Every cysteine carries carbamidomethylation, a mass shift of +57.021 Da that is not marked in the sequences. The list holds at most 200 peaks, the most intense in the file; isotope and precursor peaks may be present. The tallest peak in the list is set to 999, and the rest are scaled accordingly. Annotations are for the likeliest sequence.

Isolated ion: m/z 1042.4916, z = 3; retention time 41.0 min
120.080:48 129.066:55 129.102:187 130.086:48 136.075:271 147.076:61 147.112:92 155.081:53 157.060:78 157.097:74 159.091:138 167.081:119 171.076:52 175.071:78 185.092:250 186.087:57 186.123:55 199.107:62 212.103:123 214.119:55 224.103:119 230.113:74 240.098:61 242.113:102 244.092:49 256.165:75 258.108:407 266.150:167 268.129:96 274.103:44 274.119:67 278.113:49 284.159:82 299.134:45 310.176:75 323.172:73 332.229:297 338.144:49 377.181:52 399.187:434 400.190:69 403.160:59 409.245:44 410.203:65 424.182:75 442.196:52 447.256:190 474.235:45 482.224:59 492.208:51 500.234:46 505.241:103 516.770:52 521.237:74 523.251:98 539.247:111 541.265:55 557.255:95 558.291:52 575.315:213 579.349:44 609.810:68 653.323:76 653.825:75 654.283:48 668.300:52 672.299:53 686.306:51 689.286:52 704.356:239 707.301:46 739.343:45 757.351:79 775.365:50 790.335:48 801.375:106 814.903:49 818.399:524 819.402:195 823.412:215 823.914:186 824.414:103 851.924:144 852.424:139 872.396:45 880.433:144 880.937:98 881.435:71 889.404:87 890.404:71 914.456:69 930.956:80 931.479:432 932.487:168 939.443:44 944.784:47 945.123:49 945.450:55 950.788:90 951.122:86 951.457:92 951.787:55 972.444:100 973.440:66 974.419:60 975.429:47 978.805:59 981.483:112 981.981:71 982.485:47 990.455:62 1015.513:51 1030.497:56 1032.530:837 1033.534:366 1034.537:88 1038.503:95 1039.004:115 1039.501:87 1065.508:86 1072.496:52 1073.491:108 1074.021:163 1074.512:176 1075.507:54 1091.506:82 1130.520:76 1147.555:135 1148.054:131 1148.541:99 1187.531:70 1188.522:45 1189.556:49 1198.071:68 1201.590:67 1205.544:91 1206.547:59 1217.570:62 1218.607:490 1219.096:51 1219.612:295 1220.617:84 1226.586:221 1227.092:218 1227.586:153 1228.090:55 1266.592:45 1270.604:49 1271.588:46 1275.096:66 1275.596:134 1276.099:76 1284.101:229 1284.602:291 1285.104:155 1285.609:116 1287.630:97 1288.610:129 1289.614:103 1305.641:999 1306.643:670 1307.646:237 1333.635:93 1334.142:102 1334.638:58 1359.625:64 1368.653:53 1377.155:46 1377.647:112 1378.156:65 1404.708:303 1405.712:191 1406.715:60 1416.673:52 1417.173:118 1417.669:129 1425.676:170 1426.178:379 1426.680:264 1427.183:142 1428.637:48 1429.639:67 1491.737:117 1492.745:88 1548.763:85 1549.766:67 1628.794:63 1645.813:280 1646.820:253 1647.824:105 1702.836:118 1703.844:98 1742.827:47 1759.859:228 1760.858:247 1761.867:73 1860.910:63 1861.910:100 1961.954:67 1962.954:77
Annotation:
| m/z | ion |
|---|---|
| 147.112 | y1 |
| 1961.954 | y19 |
| 981.483 | y19^2 |
| 1038.503 | y20^2 |
| 1074.021 | y21^2 |
| 1147.555 | y22^2 |
| 1198.071 | y23^2 |
| 1226.586 | y24^2 |
| 1284.101 | y25^2 |
| 1333.635 | y26^2 |
| 1377.155 | y27^2 |
| 1425.676 | y28^2 |
| 950.788 | y28^3 |
| 175.071 | b2 |
| 129.102 | y1-H2O |
| 130.086 | y1-NH3 |
| 1065.508 | y21-NH3^2 |
| 1189.556 | y23-NH3^2 |
| 1275.096 | y25-H2O^2 |
| 1275.596 | y25-NH3^2 |
| 1416.673 | y28-H2O^2 |
| 1417.173 | y28-NH3^2 |
| 157.060 | b2-H2O |
| 258.108 | b3-H2O |
| 442.196 | b5-H2O |
| 541.265 | b6-H2O |
| 147.076 | a2 |
| 120.080 | immonium F |
| 159.091 | immonium W |
| 951.122 | y28^3 M+1 |
| 951.457 | y28^3 M+2 |
| 951.787 | y28^3 M+3 |
| 981.981 | y19^2 M+1 |
| 982.485 | y19^2 M+2 |
| 1039.004 | y20^2 M+1 |
| 1039.501 | y20^2 M+2 |
| 1148.054 | y22^2 M+1 |
| 1227.092 | y24^2 M+1 |
| 1227.586 | y24^2 M+2 |
| 1228.090 | y24^2 M+3 |
| 1276.099 | y25-NH3^2 M+1 |
| 1284.602 | y25^2 M+1 |
| 1285.104 | y25^2 M+2 |
| 1285.609 | y25^2 M+3 |
| 1334.142 | y26^2 M+1 |
| 1334.638 | y26^2 M+2 |
| 1377.647 | y27^2 M+1 |
| 1378.156 | y27^2 M+2 |
| 1417.669 | y28-NH3^2 M+1 |
| 1426.178 | y28^2 M+1 |
| 1426.680 | y28^2 M+2 |
| 1427.183 | y28^2 M+3 |
| 1962.954 | y19 M+1 |
Candidates:
- SSTPSVN(+0.98)GTFANATGGPGSVSWTLNEQDSKK - 0.90
PTMs: deamidation on N7
Monoisotopic mass: 3124.4585 Da
Precursor error: -1.8 ppm
Intensity explained: 26%
Cleavages seen: 12 of 30
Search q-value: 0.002
Neutral mass: 3124.453 Da
Residues the ladder does not order: A13-K30

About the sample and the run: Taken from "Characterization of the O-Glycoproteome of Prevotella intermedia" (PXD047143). Species: Prevotella intermedia ATCC 25611 = DSM 20706. Recorded for this sample: strain: ATCC 25611. Peptides were produced with trypsin as the protease. Instrument | Orbitrap Fusion Lumos.